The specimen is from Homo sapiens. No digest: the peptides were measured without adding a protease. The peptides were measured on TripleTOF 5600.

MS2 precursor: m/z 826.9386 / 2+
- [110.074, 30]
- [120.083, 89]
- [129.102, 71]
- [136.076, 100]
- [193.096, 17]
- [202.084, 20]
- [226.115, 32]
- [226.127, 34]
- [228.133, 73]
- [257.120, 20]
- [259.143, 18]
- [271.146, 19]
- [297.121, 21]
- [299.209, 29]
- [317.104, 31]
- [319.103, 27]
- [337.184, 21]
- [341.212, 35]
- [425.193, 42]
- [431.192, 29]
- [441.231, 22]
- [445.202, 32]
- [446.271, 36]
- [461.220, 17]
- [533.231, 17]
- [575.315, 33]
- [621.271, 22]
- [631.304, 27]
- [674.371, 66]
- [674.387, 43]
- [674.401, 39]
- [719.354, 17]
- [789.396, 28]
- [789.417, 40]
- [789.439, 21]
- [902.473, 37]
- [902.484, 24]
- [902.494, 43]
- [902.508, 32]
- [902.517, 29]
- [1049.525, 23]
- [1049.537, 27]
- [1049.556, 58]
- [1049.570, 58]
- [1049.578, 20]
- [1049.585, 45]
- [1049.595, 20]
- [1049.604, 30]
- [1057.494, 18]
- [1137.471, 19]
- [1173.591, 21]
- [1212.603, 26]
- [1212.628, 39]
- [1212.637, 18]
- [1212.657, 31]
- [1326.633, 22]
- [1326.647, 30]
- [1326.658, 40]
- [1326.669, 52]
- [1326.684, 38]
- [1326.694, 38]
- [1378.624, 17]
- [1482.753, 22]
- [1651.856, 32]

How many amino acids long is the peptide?
Length: 15 residues.

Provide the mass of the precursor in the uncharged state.
Subtract 1.00728 from the m/z and multiply the result by 2: 1651.863 Da.

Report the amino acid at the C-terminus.
T, threonine.

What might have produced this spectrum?
VAGVNYFLDVELGRT
Assignment confidence: confident, 99%

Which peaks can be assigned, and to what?
446.271 y4, 575.315 y5, 674.387 y6, 789.417 y7, 902.494 y8, 1049.556 y9, 1212.628 y10, 1326.669 y11, 1482.753 y13, 228.133 b3, 259.143 y2-NH3, 120.083 imm(F), 136.076 imm(Y)